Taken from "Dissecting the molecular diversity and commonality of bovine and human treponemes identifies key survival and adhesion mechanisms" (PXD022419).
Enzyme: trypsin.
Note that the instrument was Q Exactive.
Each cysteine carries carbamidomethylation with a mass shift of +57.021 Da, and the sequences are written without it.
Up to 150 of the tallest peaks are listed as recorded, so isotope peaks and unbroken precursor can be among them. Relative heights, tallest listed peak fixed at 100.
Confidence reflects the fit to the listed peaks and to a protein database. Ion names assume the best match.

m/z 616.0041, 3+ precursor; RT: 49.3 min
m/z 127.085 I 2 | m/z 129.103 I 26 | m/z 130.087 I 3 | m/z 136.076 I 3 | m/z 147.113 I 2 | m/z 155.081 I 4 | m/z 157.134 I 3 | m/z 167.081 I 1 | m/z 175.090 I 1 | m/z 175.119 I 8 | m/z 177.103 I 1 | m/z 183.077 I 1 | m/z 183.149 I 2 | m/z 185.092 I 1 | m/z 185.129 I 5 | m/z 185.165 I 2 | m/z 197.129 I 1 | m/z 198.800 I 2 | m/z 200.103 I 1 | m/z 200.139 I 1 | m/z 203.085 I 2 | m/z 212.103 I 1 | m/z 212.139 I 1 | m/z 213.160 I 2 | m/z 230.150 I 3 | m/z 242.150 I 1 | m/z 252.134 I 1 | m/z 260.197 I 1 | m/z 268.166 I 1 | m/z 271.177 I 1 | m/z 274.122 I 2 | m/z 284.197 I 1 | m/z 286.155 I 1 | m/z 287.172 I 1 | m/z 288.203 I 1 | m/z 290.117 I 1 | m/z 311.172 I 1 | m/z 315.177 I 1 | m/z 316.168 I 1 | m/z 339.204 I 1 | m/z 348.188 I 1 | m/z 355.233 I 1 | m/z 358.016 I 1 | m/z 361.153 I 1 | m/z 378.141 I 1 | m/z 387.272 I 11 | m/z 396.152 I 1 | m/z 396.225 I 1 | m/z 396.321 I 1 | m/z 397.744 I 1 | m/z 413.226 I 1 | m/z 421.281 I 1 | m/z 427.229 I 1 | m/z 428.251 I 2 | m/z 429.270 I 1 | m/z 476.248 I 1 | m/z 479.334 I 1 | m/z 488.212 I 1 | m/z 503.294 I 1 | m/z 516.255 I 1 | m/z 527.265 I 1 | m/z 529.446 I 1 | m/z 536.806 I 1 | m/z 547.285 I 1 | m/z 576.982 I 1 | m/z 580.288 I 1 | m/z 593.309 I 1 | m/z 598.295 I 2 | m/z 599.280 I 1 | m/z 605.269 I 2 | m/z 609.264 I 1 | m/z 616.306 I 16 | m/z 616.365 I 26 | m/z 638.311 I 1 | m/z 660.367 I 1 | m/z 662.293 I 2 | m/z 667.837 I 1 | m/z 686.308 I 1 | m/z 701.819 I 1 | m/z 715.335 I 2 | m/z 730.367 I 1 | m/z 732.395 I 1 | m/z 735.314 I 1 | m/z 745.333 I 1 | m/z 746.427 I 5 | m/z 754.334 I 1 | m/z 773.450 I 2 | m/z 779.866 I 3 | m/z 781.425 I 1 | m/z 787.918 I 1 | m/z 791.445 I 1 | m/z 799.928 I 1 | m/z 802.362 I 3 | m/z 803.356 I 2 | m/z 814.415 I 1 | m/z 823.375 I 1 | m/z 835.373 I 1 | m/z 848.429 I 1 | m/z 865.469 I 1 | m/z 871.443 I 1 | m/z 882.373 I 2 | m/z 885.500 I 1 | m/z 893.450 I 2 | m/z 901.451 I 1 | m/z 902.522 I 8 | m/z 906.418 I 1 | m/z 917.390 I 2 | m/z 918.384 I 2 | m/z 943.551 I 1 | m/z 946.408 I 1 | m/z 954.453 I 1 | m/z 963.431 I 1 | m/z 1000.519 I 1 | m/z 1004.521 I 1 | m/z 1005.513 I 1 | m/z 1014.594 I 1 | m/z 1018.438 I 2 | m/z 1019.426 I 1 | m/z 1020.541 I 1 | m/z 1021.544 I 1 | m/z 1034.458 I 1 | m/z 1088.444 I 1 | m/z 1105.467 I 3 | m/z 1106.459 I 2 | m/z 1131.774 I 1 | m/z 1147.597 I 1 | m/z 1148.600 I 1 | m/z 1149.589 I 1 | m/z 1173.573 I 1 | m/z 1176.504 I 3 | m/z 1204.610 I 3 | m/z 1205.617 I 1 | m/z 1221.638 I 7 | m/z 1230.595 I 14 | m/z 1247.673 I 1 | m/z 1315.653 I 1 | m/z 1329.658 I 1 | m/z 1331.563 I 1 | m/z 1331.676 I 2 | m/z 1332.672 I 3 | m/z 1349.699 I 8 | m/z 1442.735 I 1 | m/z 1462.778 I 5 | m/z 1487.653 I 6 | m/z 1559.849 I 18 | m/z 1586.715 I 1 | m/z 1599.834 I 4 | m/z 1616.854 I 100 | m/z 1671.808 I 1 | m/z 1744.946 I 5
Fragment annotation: 127.085: GP-CO internal, 155.081: GP internal, 175.119: y1, 185.165: VI-CO internal, 212.139: b2-H2O, 213.160: VI internal, 230.150: b2, 242.150: IQ internal, 268.166: GPI internal, 271.177: y2-NH3, 287.172: b3, 288.203: y2, 339.204: PIQ internal, 387.272: y3, 396.225: GPIQ internal, 516.255: FDRP internal, 730.367: b13²⁺, 746.427: y6, 799.928: y14-H2O²⁺, 885.500: y7-NH3, 902.522: y7, 1000.519: y8-NH3, 1147.597: y9-NH3, 1148.600: y9-NH3 M+1, 1204.610: y10-NH3, 1205.617: y10-NH3 M+1, 1221.638: y10, 1331.676: y11-H2O, 1332.672: y11-NH3, 1349.699: y11, 1462.778: y12, 1599.834: y14-NH3, 1616.854: y14, 1744.946: y15
Rank 1: TKGPIQGFDRPFDVIR
Estimated confidence: firm, 99%
Modified residues: none
Elemental formula: C84H132N24O23
Calculated monoisotopic mass: 1844.9897 Da
Mass error: +0.4 ppm
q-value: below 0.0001
Protein: Tetratricopeptide repeat protein (FUT82_11740, A0A0B7H223)
Residues the ladder does not order: G7-D9, P11-D13